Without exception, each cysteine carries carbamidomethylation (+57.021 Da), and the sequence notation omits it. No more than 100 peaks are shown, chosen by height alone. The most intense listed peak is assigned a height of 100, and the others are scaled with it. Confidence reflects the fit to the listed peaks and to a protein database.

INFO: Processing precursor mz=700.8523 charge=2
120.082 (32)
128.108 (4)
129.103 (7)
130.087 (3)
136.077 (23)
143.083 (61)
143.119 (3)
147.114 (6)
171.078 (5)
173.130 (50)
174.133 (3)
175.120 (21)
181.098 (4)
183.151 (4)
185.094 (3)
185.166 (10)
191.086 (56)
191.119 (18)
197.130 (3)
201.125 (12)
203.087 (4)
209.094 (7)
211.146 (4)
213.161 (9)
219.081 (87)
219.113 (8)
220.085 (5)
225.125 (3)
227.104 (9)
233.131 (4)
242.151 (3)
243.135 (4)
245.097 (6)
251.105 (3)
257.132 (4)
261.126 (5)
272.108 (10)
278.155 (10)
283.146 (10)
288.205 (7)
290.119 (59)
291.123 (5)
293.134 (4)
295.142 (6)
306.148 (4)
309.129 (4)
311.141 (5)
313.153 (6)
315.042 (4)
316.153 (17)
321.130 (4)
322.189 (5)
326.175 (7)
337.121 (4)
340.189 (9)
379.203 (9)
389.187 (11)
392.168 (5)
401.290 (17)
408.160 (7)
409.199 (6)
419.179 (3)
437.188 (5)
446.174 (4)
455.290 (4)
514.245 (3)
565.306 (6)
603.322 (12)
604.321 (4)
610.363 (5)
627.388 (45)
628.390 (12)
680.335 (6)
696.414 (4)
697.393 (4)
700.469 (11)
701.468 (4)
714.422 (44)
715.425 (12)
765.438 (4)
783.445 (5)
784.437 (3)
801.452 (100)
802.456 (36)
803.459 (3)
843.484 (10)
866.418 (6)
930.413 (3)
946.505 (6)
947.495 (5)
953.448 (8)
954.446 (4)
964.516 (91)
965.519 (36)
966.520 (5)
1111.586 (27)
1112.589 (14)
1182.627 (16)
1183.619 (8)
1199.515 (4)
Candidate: SMAFYSSPEILR, confident, 99%
Monoisotopic mass: 1399.6806 Da; Error: +6.7 ppm; Bond coverage: 9 of 11; Species: Homo sapiens
Peak annotations: F immonium 120.08 | Y immonium 136.08 | y1 175.12 | int. SP 185.09 | a2 191.09 | int. AF-CO 191.12 | int. MA 203.09 | int. PE-H2O 209.09 | b2 219.08 | int. AF 219.11 | b2 13C 220.09 | int. EI-H2O 225.13 | int. PE 227.10 | int. EI 243.14 | int. YS 251.11 | b3-H2O 272.11 | int. FY-CO 283.15 | y2 288.21 | b3 290.12 | b3 13C 291.12 | int. FY 311.14 | int. PEI 340.19 | y3 401.29 | b4-H2O 419.18 | b4 437.19 | y5-NH3 610.36 | y5 627.39 | y5 13C 628.39 | y6-H2O 696.41 | y6-NH3 697.39 | y6 714.42 | y6 13C 715.43 | y7-H2O 783.45 | y7 801.45 | y7 13C 802.46 | y7 13C2 803.46 | y8-H2O 946.51 | y8-NH3 947.50 | y8 964.52 | y8 13C 965.52 | y8 13C2 966.52 | y9 1111.59 | y9 13C 1112.59 | y10 1182.63

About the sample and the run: The sample material stems from Homo sapiens. For these spectra the fragmentation method was HCD.